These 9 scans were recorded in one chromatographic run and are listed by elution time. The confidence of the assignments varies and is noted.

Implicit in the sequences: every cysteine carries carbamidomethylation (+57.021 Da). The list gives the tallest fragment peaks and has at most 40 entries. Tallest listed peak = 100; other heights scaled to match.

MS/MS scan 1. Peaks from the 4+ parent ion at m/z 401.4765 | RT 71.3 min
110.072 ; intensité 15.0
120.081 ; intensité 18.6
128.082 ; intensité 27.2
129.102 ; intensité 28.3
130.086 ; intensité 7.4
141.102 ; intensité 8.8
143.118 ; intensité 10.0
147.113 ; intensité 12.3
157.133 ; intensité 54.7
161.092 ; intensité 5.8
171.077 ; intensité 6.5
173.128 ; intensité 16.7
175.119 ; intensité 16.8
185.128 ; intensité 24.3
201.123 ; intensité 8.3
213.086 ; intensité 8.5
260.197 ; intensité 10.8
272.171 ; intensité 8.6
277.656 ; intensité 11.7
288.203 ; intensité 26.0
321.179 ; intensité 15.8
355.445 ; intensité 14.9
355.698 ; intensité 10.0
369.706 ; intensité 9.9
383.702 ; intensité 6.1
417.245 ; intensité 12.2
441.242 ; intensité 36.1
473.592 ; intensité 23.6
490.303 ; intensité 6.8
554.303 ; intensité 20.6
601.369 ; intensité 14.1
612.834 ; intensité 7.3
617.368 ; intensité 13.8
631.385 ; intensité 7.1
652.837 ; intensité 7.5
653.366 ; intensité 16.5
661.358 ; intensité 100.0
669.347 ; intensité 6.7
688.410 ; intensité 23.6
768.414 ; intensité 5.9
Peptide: LAPPGRNPFVHELR
Posterior probability: 99%
Other candidates: n/a
Mods: none | Elemental formula: C73H115N23O18 | Backbone bonds with an ion: 8 of 13 | Source protein: Lysophosphatidylcholine acyltransferase 1 (Lpcat1, Q3TFD2) | Stretches of unproven order: L1-A2, G5-F9
Peak labels:
mz,ion
661.358,y11^2
157.133,a2
441.242,y11^3
288.203,y2
185.128,b2
473.592,y12^3
554.303,y4
120.081,Imm-F
175.119,y1
653.366,y5
110.072,Imm-H
355.445,y12^4
417.245,y3
277.656,y4^2
355.698,y12^4+i
612.834,y10^2
669.347,PGRNPF internal

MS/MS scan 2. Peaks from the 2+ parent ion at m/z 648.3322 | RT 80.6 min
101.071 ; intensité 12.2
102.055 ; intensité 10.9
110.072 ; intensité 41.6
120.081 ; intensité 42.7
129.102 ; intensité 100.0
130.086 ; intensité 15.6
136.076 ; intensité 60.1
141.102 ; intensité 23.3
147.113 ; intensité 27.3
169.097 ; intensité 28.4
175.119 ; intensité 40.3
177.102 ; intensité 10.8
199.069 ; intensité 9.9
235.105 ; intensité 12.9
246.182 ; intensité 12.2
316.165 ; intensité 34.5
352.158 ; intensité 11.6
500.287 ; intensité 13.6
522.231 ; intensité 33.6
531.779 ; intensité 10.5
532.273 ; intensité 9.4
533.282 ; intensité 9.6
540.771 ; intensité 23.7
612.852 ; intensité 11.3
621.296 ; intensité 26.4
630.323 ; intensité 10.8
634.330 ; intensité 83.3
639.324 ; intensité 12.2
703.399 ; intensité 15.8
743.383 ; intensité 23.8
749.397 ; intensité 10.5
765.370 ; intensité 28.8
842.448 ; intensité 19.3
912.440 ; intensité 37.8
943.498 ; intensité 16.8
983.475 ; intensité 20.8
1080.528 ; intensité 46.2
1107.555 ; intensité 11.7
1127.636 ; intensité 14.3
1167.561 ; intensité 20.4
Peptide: KSPAFMPFSAGR
Posterior probability: 99%
Other candidates: n/a
Mods: none | Elemental formula: C59H90N16O15S | Backbone bonds with an ion: 7 of 11 | Source protein: Cytochrome P450 2F2 (Cyp2f2, P33267) | Stretches of unproven order: P7-G11
Peak labels:
mz,ion
634.330,y6
1080.528,y10
120.081,Imm-F
175.119,y1
912.440,y8
316.165,PAF internal
765.370,y7
540.771,y10^2
983.475,y9
1167.561,y11
639.324,precursor-H2O^2

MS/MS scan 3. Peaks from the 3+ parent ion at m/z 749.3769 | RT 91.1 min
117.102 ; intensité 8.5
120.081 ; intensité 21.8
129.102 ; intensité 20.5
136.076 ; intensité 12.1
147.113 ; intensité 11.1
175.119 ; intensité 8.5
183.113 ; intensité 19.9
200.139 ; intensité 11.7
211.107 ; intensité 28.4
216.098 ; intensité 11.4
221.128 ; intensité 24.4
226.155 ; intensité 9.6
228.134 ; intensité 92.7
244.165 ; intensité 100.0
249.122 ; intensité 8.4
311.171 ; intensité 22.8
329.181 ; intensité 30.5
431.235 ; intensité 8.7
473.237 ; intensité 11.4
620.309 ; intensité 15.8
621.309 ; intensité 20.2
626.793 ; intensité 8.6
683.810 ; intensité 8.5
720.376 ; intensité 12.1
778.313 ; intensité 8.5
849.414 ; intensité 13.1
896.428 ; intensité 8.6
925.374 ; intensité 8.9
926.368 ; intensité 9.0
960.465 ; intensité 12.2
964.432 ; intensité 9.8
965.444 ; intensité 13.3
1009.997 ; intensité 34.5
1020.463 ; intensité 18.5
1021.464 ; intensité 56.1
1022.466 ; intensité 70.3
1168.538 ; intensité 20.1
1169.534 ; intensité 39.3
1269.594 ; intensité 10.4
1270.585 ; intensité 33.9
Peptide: VQVQSNRENLEQAFEVAER
Posterior probability: 60%
Other candidates: n/a
Peak labels:
mz,ion
228.134,b2
1009.997,y17^2
211.107,b2-NH3
120.081,Imm-F
960.465,y16^2
200.139,a2
896.428,y15^2
175.119,y1

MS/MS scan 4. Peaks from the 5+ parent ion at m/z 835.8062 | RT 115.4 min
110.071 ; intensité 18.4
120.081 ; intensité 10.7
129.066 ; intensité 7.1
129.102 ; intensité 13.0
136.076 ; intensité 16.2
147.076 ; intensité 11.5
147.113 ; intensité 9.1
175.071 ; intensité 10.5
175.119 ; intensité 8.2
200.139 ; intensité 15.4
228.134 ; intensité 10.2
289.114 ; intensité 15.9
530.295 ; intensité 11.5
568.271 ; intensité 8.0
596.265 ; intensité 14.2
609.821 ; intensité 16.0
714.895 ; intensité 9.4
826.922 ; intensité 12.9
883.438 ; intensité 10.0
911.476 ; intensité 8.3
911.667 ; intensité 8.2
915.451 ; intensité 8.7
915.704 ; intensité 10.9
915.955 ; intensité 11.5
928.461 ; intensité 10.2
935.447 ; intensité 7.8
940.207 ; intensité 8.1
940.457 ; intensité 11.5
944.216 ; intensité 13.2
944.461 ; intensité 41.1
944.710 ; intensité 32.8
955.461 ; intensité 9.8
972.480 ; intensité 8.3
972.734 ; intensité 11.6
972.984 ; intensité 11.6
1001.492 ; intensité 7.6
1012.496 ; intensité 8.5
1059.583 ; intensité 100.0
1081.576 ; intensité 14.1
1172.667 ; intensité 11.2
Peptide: SSNLDEQQELVERDDEKQLM[Oxidation]DVEPIHSDILLETYK
Posterior probability: 60%
Other candidates: n/a
Peak labels:
mz,ion
110.071,Imm-H
136.076,Imm-Y
609.821,y10^2
289.114,b3
1081.576,y9
129.102,y1-H2O
147.076,a2
175.071,b2
714.895,y12^2
147.113,y1

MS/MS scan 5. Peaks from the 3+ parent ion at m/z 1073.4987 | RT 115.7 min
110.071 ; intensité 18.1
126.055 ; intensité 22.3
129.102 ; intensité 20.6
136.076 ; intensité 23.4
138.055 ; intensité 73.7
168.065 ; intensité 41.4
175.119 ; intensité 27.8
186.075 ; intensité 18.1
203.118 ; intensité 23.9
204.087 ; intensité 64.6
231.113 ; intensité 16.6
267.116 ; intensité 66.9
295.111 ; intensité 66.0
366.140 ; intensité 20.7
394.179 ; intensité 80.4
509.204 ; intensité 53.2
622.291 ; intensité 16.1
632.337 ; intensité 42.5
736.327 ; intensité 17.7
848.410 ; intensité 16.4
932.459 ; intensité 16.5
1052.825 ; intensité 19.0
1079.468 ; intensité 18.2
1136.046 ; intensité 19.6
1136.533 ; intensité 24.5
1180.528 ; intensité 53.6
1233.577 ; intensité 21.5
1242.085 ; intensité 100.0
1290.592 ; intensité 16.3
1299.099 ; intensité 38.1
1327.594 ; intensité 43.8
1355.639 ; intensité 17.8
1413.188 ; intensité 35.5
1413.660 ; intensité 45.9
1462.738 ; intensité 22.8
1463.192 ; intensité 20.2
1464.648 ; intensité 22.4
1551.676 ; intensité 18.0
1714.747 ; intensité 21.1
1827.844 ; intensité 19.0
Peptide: M[Oxidation]FVDLNPDSDKIIYSHFTCATDTENIR
Posterior probability: 99%
Other candidates: n/a
Mods: oxidation on M1 | Elemental formula: C139H212N36O48S2 | Backbone bonds with an ion: 16 of 26 | Stretches of unproven order: M1-F2, P7-D8, S9-I12, C19-A20, T21-D22, T23-I26
Peak labels:
mz,ion
1242.085,y21^2
394.179,b3
267.116,a2
295.111,b2
1180.528,y10
509.204,b4
1327.594,y11
632.337,y5
1299.099,y22^2
175.119,y1
136.076,Imm-Y
1464.648,y12
1233.577,y21-NH3^2
1714.747,y14
1136.046,y19^2
1827.844,y15
1079.468,y9
110.071,Imm-H
1551.676,y13
1355.639,y23^2
736.327,b6
231.113,b2-CH4SO
848.410,y7
1290.592,y22-NH3^2
622.291,b5

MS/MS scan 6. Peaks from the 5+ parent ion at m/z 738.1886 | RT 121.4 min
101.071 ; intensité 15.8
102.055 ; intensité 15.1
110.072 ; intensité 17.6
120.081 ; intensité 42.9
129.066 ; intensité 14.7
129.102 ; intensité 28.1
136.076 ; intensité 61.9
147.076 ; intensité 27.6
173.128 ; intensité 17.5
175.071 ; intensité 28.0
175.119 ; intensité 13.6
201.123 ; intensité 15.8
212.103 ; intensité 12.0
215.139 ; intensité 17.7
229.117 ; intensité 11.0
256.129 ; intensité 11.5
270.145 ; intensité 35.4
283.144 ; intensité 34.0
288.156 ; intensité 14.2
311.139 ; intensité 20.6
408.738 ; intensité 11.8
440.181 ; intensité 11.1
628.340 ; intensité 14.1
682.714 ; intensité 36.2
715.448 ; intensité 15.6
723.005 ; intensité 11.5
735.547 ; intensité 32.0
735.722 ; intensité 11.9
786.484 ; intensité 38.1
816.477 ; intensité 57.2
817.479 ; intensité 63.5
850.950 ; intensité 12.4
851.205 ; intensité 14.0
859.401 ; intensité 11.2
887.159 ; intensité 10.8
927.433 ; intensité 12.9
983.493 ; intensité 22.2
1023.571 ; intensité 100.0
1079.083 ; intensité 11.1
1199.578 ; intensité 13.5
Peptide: SSLATM[Oxidation]AHAQSLVEAQPNVDKLVEDHLAVQSLIR
Posterior probability: 60%
Other candidates: n/a
Peak labels:
mz,ion
1023.571,y18^2
786.484,y7
682.714,y18^3
270.145,b3-H2O
175.071,b2
147.076,a2
110.072,Imm-H
101.071,Imm-Q
715.448,y6
102.055,Imm-E
288.156,b3
175.119,y1
1079.083,y19-NH3^2

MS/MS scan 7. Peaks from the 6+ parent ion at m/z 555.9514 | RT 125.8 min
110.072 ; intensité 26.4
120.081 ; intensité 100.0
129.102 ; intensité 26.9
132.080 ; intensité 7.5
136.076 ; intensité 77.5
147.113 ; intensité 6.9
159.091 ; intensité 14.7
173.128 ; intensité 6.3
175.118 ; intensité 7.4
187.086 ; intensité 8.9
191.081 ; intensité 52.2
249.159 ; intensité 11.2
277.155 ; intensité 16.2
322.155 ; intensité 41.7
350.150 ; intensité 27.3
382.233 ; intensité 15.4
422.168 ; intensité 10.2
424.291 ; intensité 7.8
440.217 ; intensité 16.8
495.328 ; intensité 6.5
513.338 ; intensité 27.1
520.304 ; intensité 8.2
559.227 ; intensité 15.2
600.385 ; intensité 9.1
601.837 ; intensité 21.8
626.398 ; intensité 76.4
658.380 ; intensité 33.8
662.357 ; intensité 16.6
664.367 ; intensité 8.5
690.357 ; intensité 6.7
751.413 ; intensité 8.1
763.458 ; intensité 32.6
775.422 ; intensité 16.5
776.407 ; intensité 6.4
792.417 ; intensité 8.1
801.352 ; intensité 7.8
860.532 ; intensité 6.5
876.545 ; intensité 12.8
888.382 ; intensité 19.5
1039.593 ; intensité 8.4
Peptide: KVITAFNDGLNHLDSLKGTFASLSELHCDK
Posterior probability: 60%
Other candidates: n/a
Peak labels:
mz,ion
120.081,Imm-F
513.338,b5
129.102,y1-H2O
110.072,Imm-H
888.382,y7
559.227,y4
422.168,y3
801.352,y6
424.291,b4-H2O
147.113,y1
495.328,b5-H2O

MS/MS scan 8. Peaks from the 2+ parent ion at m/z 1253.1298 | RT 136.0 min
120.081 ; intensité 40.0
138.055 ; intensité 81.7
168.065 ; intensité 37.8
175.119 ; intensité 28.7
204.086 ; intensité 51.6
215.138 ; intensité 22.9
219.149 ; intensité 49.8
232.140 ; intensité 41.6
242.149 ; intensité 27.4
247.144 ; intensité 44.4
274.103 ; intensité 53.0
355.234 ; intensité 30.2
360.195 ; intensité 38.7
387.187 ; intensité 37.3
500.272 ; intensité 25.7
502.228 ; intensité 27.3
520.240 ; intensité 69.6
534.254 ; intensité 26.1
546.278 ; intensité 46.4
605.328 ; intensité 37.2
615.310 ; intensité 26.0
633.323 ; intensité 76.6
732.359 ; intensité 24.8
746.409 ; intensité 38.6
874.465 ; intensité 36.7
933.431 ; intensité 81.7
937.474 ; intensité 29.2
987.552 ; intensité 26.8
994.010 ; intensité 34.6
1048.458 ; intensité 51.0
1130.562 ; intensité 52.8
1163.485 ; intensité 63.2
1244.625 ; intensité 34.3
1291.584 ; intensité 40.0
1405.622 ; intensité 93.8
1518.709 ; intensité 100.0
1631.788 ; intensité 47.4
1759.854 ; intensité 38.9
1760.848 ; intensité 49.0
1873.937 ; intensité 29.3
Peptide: FVTGDIIQIINKDDSNWWQGR
Posterior probability: 99%
Other candidates: n/a
Mods: none | Elemental formula: C113H169N31O34 | Backbone bonds with an ion: 16 of 20 | Source protein: 55 kDa erythrocyte membrane protein (Mpp1, P70290) | Stretches of unproven order: F1-V2, T3-D5, S15-N16
Peak labels:
mz,ion
1518.709,y12
1405.622,y11
933.431,y7
633.323,b6
520.240,b5
1163.485,y9
274.103,TGD internal
1048.458,y8
219.149,a2
1760.848,y14+i
1631.788,y13
546.278,y4
247.144,b2
232.140,y2
120.081,Imm-F
1291.584,y10
1759.854,y14
360.195,y3
746.409,b7
387.187,TGDI internal
605.328,a6
874.465,b8
1244.625,precursor-NH3^2
355.234,IIQ internal
175.119,y1
242.149,IQ internal
502.228,b5-H2O
987.552,b9
615.310,b6-H2O
732.359,y5

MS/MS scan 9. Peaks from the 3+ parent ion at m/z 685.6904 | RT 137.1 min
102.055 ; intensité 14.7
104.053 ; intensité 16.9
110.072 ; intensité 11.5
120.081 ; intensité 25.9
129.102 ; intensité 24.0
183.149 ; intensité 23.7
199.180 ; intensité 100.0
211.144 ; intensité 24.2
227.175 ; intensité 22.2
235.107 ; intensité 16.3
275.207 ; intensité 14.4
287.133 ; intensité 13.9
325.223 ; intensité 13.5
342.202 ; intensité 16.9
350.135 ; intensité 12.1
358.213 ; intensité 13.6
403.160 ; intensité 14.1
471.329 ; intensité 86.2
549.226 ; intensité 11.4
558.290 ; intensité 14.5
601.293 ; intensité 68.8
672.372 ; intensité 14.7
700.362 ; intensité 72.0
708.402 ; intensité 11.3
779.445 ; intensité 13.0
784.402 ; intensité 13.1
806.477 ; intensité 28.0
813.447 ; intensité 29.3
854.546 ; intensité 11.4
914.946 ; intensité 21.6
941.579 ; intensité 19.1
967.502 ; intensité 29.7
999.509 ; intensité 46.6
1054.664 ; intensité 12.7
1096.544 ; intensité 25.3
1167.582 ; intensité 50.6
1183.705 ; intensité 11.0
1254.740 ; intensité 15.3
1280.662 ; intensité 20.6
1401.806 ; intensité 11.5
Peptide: LIDFSAQIAEGMAYIERK
Posterior probability: 90%
Other candidates: n/a
Mods: none | Elemental formula: C92H147N23O28S | Backbone bonds with an ion: 8 of 17 | Source protein: Tyrosine-protein kinase Lyn (Lyn, P25911) | Stretches of unproven order: F4-Q7, G11-M12, Y14-K18
Peak labels:
mz,ion
199.180,a2
1167.582,y10
967.502,y8
120.081,Imm-F
1096.544,y9
129.102,y1-H2O
227.175,b2
914.946,y16^2
1280.662,y11
104.053,Imm-M
342.202,b3
102.055,Imm-E
558.290,b5-H2O
287.133,SAQ internal
779.445,y6
350.135,DFS internal
708.402,y5
Apparently also in the isolation window: SRDIEVLEGMPLFAELSGNLVPVKK, 4+, precursor 686.13. Ions: y2 275.207, y4 471.329, b5 601.293, b6 700.362, b7 813.447, y8 854.546, y9 941.579, b9 999.509, y10 1054.664, y11 1183.705, y12 1254.740, y13 1401.806

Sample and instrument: The sample was prepared from Mus musculus. Sample conditions: genotype: wild type; material: lung; extract: integral membrane fraction (carbonate-extracted); time: adult. The enzyme used for digestion was trypsin.